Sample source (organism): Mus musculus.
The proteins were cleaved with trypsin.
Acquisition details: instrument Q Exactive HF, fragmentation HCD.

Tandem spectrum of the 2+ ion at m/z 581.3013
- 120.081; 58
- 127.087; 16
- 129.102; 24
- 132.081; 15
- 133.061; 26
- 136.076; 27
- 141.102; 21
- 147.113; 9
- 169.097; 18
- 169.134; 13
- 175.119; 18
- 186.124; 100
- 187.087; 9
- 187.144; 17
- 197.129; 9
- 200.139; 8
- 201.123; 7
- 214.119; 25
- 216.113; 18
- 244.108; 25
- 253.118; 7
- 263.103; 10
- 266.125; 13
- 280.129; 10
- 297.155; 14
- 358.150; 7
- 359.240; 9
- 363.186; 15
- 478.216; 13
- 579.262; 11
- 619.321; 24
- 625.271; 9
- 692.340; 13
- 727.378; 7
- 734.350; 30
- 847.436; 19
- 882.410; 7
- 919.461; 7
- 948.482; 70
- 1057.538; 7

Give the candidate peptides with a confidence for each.
NVTLDMELAR, probability 99%

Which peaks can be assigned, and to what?
175.119: y1, 359.240: y3, 619.321: y5, 734.350: y6, 847.436: y7, 948.482: y8, 214.119: b2, 297.155: b3-H2O, 186.124: a2, 201.123: int VT

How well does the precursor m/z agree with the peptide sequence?
Referenced to the computed m/z of 581.3003, the error is +1.8 ppm.

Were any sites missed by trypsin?
Zero missed sites.

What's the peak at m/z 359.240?
Ion y3 is the peak at m/z 359.240: the last 3 residues (LAR), charge 1+.

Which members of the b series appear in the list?
b2.